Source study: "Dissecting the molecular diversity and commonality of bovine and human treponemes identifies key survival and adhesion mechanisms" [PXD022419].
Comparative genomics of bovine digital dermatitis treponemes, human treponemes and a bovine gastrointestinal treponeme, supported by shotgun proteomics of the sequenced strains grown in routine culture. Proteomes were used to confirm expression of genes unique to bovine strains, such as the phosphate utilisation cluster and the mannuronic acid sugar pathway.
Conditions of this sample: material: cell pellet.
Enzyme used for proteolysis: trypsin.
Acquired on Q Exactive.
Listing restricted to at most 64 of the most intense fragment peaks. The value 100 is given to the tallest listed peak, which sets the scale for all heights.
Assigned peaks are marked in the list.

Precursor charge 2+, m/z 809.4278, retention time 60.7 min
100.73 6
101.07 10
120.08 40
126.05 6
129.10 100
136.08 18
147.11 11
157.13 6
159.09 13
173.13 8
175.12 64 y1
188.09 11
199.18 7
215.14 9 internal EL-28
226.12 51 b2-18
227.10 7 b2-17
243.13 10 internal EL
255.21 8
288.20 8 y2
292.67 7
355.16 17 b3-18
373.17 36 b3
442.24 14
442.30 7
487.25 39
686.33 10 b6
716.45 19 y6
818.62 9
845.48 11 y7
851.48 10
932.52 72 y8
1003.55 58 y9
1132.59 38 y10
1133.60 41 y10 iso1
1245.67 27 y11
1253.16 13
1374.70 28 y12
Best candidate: DKELEASEAIMLIR (prob. 99%)
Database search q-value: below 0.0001; Neutral mass: 1616.841 Da